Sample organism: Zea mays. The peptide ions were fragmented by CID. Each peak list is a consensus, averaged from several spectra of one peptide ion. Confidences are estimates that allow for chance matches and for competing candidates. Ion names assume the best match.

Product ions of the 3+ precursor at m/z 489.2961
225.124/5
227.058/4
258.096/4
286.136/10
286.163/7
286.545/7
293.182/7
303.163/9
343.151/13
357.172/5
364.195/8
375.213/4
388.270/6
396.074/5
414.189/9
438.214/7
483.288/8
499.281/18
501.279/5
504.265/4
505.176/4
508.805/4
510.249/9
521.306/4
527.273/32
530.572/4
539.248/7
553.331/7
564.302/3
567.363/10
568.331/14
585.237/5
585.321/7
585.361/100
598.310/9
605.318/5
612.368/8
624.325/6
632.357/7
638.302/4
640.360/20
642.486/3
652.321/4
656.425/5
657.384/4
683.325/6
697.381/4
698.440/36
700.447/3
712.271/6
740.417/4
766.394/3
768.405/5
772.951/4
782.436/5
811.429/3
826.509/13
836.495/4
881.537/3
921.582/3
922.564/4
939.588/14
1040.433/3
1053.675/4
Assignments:
- 585.36: y5
- 293.18: y5^2
- 698.44: y6
- 826.51: y7
- 939.59: y8
- 286.14: b3
- 414.19: b4
- 527.27: b5
- 640.36: b6
- 768.41: b7
- 567.36: y5-H2O
- 568.33: y5-NH3
- 921.58: y8-H2O
- 922.56: y8-NH3
- 510.25: b5-NH3
- 499.28: a5
- 612.37: a6
- 740.42: a7
- 483.29: precursor-H2O^3
- 343.15: int(VDQ)
- 357.17: int(DQI)
Sequence: AVDQIIQIPTVLR (0.99)
Modifications: none; Calculated mass: 1464.8664 Da; Matched intensity: 61%; Bond coverage: 6 of 12